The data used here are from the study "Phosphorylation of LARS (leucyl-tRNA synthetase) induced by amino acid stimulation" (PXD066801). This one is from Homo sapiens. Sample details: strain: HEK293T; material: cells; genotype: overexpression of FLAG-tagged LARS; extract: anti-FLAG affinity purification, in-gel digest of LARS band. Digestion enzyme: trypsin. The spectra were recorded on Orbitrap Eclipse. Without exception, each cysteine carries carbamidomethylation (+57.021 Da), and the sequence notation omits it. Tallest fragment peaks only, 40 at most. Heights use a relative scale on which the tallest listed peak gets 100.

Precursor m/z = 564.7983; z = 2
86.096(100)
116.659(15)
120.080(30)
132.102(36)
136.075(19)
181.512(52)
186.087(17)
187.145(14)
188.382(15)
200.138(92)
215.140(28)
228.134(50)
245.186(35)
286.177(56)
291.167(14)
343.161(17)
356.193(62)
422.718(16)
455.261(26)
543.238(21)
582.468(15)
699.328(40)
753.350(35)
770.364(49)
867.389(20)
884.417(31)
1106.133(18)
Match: NIQVDEANLL [99%]
Mods: none
Intensity explained: 62%
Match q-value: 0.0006
Cleavage: one end was not made by the enzyme
Order not shown by the fragments: N1-I2, D5-E6
Peak annotations: 86.096 (L/I immonium), 132.102 (y1), 186.087 (AN internal), 200.138 (a2), 228.134 (b2), 245.186 (y2), 343.161 (QVD internal), 356.193 (b3), 455.261 (b4), 699.328 (b6), 770.364 (b7), 867.389 (b8-NH3), 884.417 (b8)